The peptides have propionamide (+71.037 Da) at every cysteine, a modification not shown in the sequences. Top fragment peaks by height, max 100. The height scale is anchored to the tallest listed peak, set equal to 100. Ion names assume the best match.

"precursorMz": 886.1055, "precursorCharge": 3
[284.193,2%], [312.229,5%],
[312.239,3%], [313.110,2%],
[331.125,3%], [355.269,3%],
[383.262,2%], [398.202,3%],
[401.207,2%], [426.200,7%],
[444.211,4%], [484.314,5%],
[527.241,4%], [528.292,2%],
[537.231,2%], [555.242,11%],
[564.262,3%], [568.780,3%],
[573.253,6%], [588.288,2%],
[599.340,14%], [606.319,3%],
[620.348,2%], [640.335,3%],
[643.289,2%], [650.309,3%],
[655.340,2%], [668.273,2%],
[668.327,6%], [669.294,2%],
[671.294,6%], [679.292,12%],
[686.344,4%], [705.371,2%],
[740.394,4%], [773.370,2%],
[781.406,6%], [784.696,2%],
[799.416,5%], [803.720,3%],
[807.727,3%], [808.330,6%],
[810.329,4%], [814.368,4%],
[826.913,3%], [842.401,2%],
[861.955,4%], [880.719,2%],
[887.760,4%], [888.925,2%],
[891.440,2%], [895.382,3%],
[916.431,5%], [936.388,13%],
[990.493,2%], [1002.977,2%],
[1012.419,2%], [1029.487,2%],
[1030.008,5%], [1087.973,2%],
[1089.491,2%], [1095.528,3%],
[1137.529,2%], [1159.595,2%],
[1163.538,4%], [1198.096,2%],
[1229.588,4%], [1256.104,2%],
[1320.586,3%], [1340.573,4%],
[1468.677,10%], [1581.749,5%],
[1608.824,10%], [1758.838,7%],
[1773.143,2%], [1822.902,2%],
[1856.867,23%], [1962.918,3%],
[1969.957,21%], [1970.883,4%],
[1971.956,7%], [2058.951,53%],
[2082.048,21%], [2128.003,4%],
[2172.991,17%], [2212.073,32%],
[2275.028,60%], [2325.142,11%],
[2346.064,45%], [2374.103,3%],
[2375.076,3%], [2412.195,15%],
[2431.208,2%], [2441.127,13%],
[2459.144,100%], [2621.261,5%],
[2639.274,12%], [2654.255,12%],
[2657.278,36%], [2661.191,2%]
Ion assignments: b3 at 312.229 | a4 at 355.269 | b4 at 383.262 | b5 at 484.314 | y4 at 564.262 | b11-17^2 at 568.780 | b6 at 599.340 | b15^2 at 740.394 | y18^2 at 1029.487 | y20^2 at 1137.529 | y22^2 at 1229.588 | b16 at 1608.824 | y19 at 2172.991 | y22-17 at 2441.127
Candidate: VVLATDPDADRLAAAELQENGCWK, probability 0.90
Precursor error: -0.6 ppm
Bond coverage: 8 of 23
Protein match: Glucose 1,6-bisphosphate synthase (PGM2L1, Q6PCE3)
Protein's organism: Homo sapiens
Measured neutral mass: 2655.295 Da
Residues whose order the peaks leave open: P7-A15, L17-N20, G21-K24

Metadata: Sample from Homo sapiens. Conditions of this sample: material: cerebral cortex; clinical group: chronic traumatic encephalopathy; extract: sarkosyl-insoluble fraction. Digested with trypsin. The instrument used was timsTOF Pro.